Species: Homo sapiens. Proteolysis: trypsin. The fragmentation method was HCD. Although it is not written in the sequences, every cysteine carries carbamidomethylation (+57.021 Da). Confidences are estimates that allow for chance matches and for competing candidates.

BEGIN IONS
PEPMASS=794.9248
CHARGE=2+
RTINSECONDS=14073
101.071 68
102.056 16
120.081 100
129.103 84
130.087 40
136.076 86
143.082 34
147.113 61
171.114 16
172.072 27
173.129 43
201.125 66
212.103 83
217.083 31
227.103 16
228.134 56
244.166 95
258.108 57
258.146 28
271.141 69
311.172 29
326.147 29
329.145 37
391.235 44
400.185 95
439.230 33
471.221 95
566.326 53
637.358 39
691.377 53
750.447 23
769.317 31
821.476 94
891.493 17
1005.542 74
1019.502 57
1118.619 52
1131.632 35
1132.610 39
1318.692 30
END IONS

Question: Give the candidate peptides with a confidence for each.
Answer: [+43.0058]-VQEAINSLGGSVFPK, confident

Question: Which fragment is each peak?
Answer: 101.071: immonium Q; 102.056: immonium E; 120.081: immonium F; 129.103: y1-H2O; 130.087: y1-NH3; 143.082: b1; 147.113: y1; 171.114: int(LG); 173.129: int(SL-CO); 201.125: int(SL); 228.134: int(IN); 244.166: y2; 258.108: int(QE); 258.146: int(SLG); 271.141: b2; 329.145: int(QEA); 391.235: y3; 400.185: b3; 471.221: b4; 691.377: y7; 891.493: y9; 1005.542: y10; 1118.619: y11; 1318.692: y13

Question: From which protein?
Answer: Translation initiation factor eIF2 assembly protein (CDC123, O75794), residues 90 to 104.